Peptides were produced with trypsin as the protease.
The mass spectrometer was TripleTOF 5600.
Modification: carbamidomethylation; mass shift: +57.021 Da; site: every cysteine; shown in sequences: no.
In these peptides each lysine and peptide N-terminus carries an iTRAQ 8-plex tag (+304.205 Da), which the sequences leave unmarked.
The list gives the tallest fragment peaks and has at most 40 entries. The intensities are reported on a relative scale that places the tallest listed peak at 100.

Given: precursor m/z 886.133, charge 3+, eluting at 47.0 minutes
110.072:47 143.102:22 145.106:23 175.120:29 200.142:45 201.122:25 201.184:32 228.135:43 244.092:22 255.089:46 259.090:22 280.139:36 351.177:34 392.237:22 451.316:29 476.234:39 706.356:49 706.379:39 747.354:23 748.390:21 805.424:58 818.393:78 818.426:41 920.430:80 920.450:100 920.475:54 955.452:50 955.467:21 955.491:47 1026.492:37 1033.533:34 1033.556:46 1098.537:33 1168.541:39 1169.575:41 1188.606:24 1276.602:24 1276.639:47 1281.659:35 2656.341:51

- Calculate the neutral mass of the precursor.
  That works out to 2655.377 Da: (m/z − 1.00728) × 3.

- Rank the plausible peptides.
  {"SEANVDLQDVLAAAHAAAETAER": "99%"}

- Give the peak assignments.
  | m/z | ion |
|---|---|
| 110.072 | immonium H |
| 175.120 | y1 |
| 280.139 | internal AAH |
| 351.177 | internal AAAH |
| 392.237 | b1 |
| 706.379 | b4 |
| 747.354 | y7 |
| 748.390 | y15++ |
| 805.424 | b5 |
| 818.393 | y8 |
| 920.475 | b6 |
| 955.452 | y9 |
| 955.491 | b16++ |
| 1026.492 | y10 |
| 1033.556 | b7 |
| 1276.639 | b9 |
| 1281.659 | y13 |
| 2656.341 | precursor |

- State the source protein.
  IST1-like protein (Ahy_A05g021762, A0A445CYC5), residues 355 to 377; it is shared, with other genes numbering 1.

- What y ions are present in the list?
  y1, y7, y8, y9, y10, y13 and y15.

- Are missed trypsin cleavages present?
  No, none.